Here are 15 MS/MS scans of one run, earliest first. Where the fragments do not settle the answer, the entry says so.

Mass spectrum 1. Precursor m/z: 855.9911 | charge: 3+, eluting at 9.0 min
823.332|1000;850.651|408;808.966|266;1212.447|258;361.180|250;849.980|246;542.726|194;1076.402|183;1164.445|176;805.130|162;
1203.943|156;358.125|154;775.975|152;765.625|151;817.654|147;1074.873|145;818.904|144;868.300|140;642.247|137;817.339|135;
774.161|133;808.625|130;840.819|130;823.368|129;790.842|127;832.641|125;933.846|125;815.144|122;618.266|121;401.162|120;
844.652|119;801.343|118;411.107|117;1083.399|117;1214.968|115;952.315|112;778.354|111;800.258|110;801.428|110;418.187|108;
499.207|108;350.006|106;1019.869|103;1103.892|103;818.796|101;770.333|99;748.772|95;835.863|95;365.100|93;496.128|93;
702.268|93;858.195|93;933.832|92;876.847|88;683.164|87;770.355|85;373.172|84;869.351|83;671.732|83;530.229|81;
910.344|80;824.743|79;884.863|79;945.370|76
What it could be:
* AAEEQGDDQDSEKS[Phospho]KPAGS[Phospho]DGER	0.45
* AAEEQGDDQDS[Phospho]EKSKPAGS[Phospho]DGER	0.10
* none of these	0.45
The site of the modification is ambiguous.
Neutral mass: 2564.951 Da
Fragment matches for the leading candidate:
ion	m/z
y3	361.180
b4	401.162
b13^2	702.268
y8-H3PO4	770.333
y21^3	808.625
y21^3 13C	808.966
p-H3PO4^3	823.332
b15-H2O^2	840.819
p-H2O^3	849.980
y8	868.300
b17-H3PO4^2	884.863
y19-NH3^2	1074.873
y19^2	1083.399
y21-NH3^2	1203.943
y21^2	1212.447

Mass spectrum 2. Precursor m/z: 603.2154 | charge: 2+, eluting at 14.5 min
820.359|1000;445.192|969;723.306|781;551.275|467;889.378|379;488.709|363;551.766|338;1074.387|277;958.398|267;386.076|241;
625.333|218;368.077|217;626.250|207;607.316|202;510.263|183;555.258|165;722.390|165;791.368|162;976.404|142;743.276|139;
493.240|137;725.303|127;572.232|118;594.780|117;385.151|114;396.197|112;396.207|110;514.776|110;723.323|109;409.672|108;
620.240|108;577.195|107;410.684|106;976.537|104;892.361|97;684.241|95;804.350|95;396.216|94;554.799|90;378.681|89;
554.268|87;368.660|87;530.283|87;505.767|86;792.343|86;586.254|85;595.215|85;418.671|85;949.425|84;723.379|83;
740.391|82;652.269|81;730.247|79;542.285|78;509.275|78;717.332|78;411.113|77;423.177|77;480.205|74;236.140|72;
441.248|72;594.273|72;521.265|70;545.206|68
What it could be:
* MSS[Phospho]PPSS[Phospho]PQK	0.90
Explained intensity: 44%; Neutral mass: 1204.416 Da
Fragment matches:
ion	m/z
b4-H3PO4	385.151
b3	386.076
y7^2	410.684
y4-H3PO4	441.248
y8-H3PO4^2	445.192
y9-H3PO4^2	488.709
y6-H3PO4	625.333
y5	626.250
y6	723.306
y7	820.359
y8-H3PO4	889.378
y9-H3PO4	976.404
y9	1074.387

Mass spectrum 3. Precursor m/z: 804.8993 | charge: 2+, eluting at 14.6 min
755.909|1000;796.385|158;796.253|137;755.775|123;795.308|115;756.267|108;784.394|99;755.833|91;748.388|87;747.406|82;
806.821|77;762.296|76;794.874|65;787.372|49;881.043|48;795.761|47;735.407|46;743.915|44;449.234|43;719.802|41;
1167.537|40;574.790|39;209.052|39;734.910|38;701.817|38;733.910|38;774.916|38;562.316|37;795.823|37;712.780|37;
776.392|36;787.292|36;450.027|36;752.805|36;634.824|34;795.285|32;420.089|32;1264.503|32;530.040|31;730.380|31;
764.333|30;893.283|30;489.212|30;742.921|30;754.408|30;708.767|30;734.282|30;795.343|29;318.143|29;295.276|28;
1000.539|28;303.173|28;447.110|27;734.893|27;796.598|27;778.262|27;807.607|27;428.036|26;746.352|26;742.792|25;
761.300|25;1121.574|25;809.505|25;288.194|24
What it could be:
* RRES[Phospho]QTALVANQR	0.70
* RRESQT[Phospho]ALVANQR	0.20
The site of the modification is ambiguous.
Neutral mass: 1607.784 Da
Fragment matches for the leading candidate:
ion	m/z
y2	303.173
y7-NH3	754.408
p-H3PO4^2	755.909
p-NH3^2	796.385
y9	1000.539
y10	1167.537

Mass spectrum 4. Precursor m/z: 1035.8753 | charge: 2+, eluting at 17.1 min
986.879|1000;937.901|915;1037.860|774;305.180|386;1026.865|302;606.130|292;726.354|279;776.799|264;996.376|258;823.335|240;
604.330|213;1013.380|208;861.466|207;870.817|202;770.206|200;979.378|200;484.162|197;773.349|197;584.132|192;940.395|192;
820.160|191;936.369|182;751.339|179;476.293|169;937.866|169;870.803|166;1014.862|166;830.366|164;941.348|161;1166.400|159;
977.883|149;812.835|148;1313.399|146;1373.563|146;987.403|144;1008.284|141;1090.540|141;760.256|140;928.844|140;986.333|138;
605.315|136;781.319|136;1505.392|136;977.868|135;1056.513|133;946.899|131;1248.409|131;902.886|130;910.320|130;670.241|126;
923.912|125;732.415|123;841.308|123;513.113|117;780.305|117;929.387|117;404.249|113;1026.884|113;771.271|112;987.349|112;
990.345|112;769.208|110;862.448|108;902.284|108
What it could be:
* TDDT[Phospho]S[Phospho]GEDNDEKEAVASK	0.40
* T[Phospho]DDTS[Phospho]GEDNDEKEAVASK	0.40
* T[Phospho]DDT[Phospho]SGEDNDEKEAVASK	0.10
The site of the modification is ambiguous.
Neutral mass: 2069.736 Da
Fragment matches for the leading candidate:
ion	m/z
y3	305.180
y4	404.249
b4	513.113
y6	604.330
y7	732.415
y8	861.466
y17-H3PO4^2	936.369
p-H3PO4^2	986.879
p-H2O^2	1026.865
y10	1090.540

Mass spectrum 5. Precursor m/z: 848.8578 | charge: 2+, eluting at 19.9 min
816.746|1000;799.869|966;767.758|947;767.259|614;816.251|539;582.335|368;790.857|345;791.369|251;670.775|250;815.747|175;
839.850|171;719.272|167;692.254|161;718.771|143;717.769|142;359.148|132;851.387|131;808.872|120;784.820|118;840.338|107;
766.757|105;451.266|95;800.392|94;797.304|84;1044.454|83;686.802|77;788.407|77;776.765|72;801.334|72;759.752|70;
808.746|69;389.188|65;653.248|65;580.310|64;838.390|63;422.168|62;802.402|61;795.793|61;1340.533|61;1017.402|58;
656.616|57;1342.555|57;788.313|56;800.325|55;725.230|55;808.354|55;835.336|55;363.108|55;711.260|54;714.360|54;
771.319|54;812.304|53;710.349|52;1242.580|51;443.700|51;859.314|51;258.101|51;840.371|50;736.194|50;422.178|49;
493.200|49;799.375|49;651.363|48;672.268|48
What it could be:
* LSLHEEEGSSGS[Phospho]EQK	0.35
* LSLHEEEGSS[Phospho]GSEQK	0.25
* LSLHEEEGS[Phospho]SGSEQK	0.25
The site of the modification is ambiguous.
Neutral mass: 1695.701 Da
Fragment matches for the leading candidate:
ion	m/z
b4	451.266
b5	580.310
y12^2	692.254
p-H3PO4^2	799.869
b7	838.390
p-H2O^2	839.850
p-NH3^2	840.338
y8	859.314

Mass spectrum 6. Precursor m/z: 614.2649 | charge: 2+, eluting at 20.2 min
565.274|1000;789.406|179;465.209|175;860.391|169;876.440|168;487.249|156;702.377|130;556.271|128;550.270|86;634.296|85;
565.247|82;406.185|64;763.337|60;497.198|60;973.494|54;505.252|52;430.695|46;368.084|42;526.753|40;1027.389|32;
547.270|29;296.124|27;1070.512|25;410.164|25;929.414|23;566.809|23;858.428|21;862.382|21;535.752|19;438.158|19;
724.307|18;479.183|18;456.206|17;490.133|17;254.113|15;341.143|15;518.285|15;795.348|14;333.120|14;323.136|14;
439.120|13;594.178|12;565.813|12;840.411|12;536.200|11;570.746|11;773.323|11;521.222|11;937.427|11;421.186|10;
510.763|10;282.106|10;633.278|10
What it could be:
* SS[Phospho]PSSSPTLER	0.90
* S[Phospho]SPSSSPTLER	0.05
The site of the modification is ambiguous.
Explained intensity: 54%; Neutral mass: 1226.515 Da
Fragment matches for the leading candidate:
ion	m/z
b3-H3PO4	254.113
b4-H3PO4	341.143
b4	439.120
PSSSP internal	456.206
y9^2	487.249
y4	518.285
p-H3PO4^2	565.274
y10^2	570.746
y6	702.377
y7	789.406
y8-H2O	858.428
y8	876.440
y9	973.494

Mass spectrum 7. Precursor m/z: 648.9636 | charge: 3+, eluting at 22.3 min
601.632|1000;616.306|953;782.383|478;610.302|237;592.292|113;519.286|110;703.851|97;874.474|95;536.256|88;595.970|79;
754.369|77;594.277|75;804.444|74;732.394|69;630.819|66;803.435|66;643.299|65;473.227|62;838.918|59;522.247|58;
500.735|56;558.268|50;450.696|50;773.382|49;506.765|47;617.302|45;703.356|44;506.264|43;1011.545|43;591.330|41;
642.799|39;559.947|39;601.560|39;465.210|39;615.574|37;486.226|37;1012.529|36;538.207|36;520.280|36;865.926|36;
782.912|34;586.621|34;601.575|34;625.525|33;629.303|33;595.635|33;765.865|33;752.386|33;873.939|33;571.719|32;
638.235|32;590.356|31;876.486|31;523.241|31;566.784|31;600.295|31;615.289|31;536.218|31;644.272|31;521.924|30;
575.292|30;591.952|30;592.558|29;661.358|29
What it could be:
* TS[Phospho]LGTEQHHAAAAASVASR	0.50
* T[Phospho]SLGTEQHHAAAAASVASR	0.50
The site of the modification is ambiguous.
Neutral mass: 1943.869 Da
Fragment matches for the leading candidate:
ion	m/z
y11^2	506.264
y11^2 13C	506.765
y5	519.286
y16^3	521.924
b9^2	536.218
b11-H3PO4^2	558.268
y18^3	615.289
p-H3PO4^3	616.306
b13-H3PO4^2	629.303
p-NH3^3	643.299
y7	661.358
y14^2	703.356
y8	732.394
y16-H2O^2	773.382
y16^2	782.383
y9	803.435
y17^2	838.918
y10	874.474
y11	1011.545

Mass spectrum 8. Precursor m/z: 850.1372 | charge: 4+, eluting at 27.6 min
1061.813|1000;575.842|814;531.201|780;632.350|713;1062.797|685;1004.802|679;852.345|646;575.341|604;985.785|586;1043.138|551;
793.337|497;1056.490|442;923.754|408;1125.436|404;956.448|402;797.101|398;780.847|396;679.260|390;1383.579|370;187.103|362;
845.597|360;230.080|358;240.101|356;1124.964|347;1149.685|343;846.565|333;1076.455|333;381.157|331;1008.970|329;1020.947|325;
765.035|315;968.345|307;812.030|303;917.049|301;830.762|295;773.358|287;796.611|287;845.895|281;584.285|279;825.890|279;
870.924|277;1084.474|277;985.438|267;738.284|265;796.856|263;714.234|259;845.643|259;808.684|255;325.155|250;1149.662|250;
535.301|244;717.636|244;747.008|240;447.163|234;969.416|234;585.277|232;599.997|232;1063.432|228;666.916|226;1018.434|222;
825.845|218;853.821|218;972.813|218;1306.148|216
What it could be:
* DVGDGSSTSSAGSGGS[Phospho]PDHHHHVPPPLLPPGPHK	0.25
* DVGDGSSTSS[Phospho]AGSGGSPDHHHHVPPPLLPPGPHK	0.10
* DVGDGSSTS[Phospho]SAGSGGSPDHHHHVPPPLLPPGPHK	0.10
* DVGDGSSTSSAGS[Phospho]GGSPDHHHHVPPPLLPPGPHK	0.05
* none of these	0.50
The site of the modification is ambiguous.
Neutral mass: 3396.520 Da
Fragment matches for the leading candidate:
ion	m/z
b6	531.201
y5	535.301
y11^2	575.341
y11^2 13C	575.842
y6	632.350
y32^4	796.611
y32^4 13C	796.856
y32^4 13C2	797.101
p-H2O^4	845.643
p-NH3^4	845.895
y28^3	956.448
y32^3	1061.813
b33^3	1084.474
y11	1149.685
b28^2	1383.579

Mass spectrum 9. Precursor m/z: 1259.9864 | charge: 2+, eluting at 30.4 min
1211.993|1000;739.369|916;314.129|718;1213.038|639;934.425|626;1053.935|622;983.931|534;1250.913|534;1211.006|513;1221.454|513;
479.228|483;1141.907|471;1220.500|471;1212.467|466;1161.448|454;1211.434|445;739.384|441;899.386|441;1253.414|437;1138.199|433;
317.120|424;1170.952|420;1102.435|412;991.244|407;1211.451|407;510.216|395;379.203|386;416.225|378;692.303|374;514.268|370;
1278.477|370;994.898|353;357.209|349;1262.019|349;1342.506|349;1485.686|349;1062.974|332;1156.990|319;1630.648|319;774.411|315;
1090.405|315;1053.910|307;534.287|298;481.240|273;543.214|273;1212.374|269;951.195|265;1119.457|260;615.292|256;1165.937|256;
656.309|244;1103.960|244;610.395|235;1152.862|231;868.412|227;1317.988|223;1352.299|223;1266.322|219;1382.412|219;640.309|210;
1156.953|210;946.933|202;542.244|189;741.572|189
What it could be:
* EEGPPPPSPDGAS[Phospho]S[Phospho]DAEPEPPSGR	0.60
* EEGPPPPS[Phospho]PDGASS[Phospho]DAEPEPPSGR	0.20
* EEGPPPPS[Phospho]PDGAS[Phospho]SDAEPEPPSGR	0.10
The site of the modification is ambiguous.
Neutral mass: 2517.958 Da
Fragment matches for the leading candidate:
ion	m/z
y4	416.225
b5	510.216
y7	739.369
y8	868.412
y20^2	1053.910
y21^2	1102.435
p-H3PO4^2	1211.006
y11	1221.454
y16-H3PO4	1630.648

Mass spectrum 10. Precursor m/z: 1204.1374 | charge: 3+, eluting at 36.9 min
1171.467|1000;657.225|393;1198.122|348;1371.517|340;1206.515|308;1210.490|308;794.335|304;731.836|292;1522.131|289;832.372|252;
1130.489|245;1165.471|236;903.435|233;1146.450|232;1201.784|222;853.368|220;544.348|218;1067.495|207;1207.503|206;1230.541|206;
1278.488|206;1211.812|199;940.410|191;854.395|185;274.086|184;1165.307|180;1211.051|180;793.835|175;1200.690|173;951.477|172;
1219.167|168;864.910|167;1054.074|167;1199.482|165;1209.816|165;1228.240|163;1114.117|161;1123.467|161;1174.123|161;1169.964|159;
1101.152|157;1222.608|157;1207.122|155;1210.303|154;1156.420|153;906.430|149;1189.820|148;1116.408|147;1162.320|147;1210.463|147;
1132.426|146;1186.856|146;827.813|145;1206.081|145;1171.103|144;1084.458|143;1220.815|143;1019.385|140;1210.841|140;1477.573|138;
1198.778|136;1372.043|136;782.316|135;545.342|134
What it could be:
* S[Phospho]SSLDALDADS[Phospho]EGEGHSEPSHIC[Carbamidomethyl]YTPGSQSSSR	0.25
* S[Phospho]S[Phospho]SLDALDADSEGEGHSEPSHIC[Carbamidomethyl]YTPGSQSSSR	0.10
* S[Phospho]SS[Phospho]LDALDADSEGEGHSEPSHIC[Carbamidomethyl]YTPGSQSSSR	0.10
* SS[Phospho]SLDALDADS[Phospho]EGEGHSEPSHIC[Carbamidomethyl]YTPGSQSSSR	0.05
* none of these	0.50
The site of the modification is ambiguous.
Neutral mass: 3609.390 Da
Fragment matches for the leading candidate:
ion	m/z
y13-NH3^2	731.836
y15^2	832.372
y9	906.430
y17^2	940.410
y21^2	1130.489
p-H3PO4^3	1171.467
p-H2O^3	1198.122
y23^2	1278.488
y25^2	1371.517

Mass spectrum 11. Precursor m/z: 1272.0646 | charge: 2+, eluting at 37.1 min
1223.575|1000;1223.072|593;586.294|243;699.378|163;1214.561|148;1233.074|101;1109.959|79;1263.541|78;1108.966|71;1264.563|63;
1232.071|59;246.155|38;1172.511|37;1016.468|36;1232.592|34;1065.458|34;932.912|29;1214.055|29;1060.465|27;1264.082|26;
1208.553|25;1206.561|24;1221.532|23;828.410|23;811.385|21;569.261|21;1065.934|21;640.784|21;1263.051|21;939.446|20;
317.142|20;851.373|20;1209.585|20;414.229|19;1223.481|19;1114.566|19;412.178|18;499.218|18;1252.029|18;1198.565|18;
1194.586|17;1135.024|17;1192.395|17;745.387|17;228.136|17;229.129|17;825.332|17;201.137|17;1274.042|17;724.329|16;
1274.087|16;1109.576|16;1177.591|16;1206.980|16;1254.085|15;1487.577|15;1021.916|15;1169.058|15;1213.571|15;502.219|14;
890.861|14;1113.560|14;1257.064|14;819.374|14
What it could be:
* NLVSPAYC[Carbamidomethyl]TQES[Phospho]REEIPGGEAR	0.85
* none of these	0.15
Explained intensity: 68%; Neutral mass: 2542.115 Da
Fragment matches:
ion	m/z
b2	228.136
y2-NH3	229.129
y2	246.155
b4	414.229
y6-NH3	569.261
y6	586.294
y11^2	640.784
y7	699.378
b7	745.387
y8-NH3	811.385
y8	828.410
y15-H2O^2	890.861
y9-H2O	939.446
y18-H3PO4^2	1016.468
y18^2	1065.458
y19^2	1108.966
y10	1113.560
y10 13C	1114.566
p-H3PO4^2	1223.072
p-H3PO4^2 13C	1223.575
p-H2O^2	1263.051
p-NH3^2	1263.541

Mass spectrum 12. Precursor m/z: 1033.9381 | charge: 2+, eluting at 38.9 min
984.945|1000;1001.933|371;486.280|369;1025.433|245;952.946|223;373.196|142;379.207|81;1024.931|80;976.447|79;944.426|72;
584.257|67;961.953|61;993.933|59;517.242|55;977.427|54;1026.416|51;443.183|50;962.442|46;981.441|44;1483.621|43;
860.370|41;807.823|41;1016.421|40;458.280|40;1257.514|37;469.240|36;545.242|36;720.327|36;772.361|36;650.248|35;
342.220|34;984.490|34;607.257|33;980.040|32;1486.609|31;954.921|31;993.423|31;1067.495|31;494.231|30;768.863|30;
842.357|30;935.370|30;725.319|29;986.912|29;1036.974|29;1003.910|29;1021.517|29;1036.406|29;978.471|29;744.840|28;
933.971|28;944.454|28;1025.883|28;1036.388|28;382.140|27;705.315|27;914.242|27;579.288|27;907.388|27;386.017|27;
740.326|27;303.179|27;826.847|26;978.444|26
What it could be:
* RFS[Phospho]IPESGQGGTEM[Oxidation]DGFR	0.90
Explained intensity: 51%; Neutral mass: 2065.862 Da
Fragment matches:
ion	m/z
b3-H3PO4	373.196
y3	379.207
a3	443.183
b4-H3PO4	486.280
y4	494.231
b4	584.257
b9-H3PO4	984.490
p-H3PO4^2	984.945
p-CH4SO^2	1001.933
p-H2O^2	1024.931
y12	1257.514
y14	1483.621

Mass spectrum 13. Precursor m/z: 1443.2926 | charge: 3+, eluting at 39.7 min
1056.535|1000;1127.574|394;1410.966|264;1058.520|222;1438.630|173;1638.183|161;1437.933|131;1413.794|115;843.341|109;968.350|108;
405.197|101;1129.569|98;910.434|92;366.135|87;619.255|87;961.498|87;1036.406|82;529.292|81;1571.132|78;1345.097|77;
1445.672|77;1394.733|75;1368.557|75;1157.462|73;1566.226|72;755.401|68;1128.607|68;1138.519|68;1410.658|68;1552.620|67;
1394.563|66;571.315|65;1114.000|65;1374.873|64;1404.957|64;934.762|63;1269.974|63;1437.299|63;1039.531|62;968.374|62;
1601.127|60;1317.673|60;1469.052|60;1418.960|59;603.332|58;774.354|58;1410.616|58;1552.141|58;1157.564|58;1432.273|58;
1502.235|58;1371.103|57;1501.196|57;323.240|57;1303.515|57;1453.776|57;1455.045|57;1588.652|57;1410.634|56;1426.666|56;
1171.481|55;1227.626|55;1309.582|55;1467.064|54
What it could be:
* VKLDDDS[Phospho]DDDEESKEGQESSSSAANTNPAVAPPC[Carbamidomethyl]VVVEEK	0.35
* none of these	0.65
Neutral mass: 4326.856 Da
Fragment matches:
ion	m/z
b3-H2O	323.240
y3	405.197
b5	571.315
y5	603.332
b8	968.350
y9	1056.535
y10	1127.574
y13	1394.733
p-H3PO4^3	1410.634
p-H3PO4^3 13C	1410.966
p-H2O^3	1437.299
y29^2	1501.196
b30-H3PO4^2	1552.141
b30^2	1601.127

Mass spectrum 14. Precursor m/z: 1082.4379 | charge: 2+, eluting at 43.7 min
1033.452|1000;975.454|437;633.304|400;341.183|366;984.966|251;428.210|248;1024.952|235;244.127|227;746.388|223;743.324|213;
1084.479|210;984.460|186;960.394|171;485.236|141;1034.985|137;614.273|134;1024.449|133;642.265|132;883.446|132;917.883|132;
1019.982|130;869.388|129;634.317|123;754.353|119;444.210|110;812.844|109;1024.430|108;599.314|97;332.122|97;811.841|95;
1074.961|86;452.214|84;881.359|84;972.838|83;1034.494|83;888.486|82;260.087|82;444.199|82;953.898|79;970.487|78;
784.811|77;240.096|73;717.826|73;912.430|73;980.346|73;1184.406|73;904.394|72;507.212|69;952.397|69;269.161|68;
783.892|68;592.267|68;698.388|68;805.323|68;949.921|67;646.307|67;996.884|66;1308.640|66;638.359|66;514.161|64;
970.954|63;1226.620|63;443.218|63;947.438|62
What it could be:
* GSDALSETS[Phospho]S[Phospho]VSHIEDLEK	0.25
* GSDALS[Phospho]ETSS[Phospho]VSHIEDLEK	0.20
* GSDALSET[Phospho]SS[Phospho]VSHIEDLEK	0.15
* GSDALS[Phospho]ETS[Phospho]SVSHIEDLEK	0.10
* none of these	0.30
The site of the modification is ambiguous.
Neutral mass: 2162.861 Da
Fragment matches for the leading candidate:
ion	m/z
b3	260.087
b5	444.210
y5	633.304
b7-H2O	642.265
b8-H2O	743.324
y6	746.388
y14-H3PO4^2	811.841
y7	883.446
b18-H3PO4^2	960.394
y8	970.487
p-H3PO4^2	1033.452

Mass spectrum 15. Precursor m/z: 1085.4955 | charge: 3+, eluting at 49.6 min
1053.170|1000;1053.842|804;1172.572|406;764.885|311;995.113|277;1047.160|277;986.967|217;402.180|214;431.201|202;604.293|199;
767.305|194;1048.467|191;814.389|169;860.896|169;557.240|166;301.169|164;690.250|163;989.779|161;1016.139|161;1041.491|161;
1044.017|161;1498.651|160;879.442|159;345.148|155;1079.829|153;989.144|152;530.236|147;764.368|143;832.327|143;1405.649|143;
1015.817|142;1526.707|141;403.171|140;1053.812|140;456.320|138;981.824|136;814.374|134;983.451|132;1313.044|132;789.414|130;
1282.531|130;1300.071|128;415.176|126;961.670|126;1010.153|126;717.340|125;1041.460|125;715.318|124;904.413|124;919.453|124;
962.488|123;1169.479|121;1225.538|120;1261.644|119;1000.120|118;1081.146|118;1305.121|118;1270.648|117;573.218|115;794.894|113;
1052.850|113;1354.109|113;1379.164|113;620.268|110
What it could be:
* LC[Carbamidomethyl]QFS[Phospho]PVQELSEQTPETSPDKEEASIPK	0.80
* none of these	0.20
Neutral mass: 3253.465 Da
Fragment matches:
ion	m/z
b3	402.180
b6-H3PO4	715.318
y14^2	764.368
b7-H3PO4	814.389
y18^2	986.967
p-H3PO4^3	1052.850
p-NH3^3	1079.829
b9	1169.479
b10	1282.531
b12	1498.651

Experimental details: Taxon: Homo sapiens. Tissue ground in liquid nitrogen, Triton X-100 lysis, TCA precipitation, trypsin digestion; IMAC phosphopeptide enrichment for phosphoproteome; nanoElute nanoLC on 25 cm C18 column, timsTOF Pro in PASEF mode. Proteolytic enzyme: trypsin.